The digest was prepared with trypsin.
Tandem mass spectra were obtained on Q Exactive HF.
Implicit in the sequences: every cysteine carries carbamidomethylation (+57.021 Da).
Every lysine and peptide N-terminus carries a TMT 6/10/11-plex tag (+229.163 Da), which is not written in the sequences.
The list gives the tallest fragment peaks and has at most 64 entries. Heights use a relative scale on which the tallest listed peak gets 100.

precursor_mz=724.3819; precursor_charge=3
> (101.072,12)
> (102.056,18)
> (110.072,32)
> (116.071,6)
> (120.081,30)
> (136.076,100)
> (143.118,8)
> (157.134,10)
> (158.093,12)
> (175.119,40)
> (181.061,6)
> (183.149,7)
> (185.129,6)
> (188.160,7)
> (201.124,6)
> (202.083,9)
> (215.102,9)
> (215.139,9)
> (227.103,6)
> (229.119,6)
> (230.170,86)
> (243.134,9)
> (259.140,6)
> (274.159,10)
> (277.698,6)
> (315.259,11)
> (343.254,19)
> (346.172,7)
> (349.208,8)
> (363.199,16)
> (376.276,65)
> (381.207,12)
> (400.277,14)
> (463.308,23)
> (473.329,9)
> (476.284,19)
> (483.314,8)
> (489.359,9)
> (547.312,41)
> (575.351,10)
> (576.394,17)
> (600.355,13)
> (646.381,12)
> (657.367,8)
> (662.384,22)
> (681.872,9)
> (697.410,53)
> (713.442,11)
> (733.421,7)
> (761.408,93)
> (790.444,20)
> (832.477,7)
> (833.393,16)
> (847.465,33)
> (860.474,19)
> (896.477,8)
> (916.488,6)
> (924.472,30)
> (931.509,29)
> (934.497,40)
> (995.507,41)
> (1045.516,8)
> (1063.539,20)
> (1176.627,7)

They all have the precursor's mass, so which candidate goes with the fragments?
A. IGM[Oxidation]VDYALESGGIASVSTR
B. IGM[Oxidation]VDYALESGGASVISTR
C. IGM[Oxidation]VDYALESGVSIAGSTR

Candidate B.

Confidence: 99%
Annotated peaks: imm E at 102.056; imm Y at 136.076; internal AL-28 at 157.134; y1-17 at 158.093; y1 at 175.119; internal AL at 185.129; internal IS at 201.124; internal SGG at 202.083; internal VD at 215.102; internal LE-28 at 215.139; tag ion at 230.170; internal LE at 243.134; y2-17 at 259.140; a1 at 315.259; b1 at 343.254; y3-17 at 346.172; y3 at 363.199; b2 at 400.277; y4 at 476.284; b3-64 at 483.314; b3 at 547.312; y5 at 575.351; b4 at 646.381; y6 at 662.384; b5-64 at 697.410; y7 at 733.421; b5 at 761.408; y8 at 790.444; y9 at 847.465; b6-64 at 860.474; a6 at 896.477; y10-18 at 916.488; b6 at 924.472; b7-64 at 931.509; y10 at 934.497; b7 at 995.507; y11 at 1063.539; y12 at 1176.627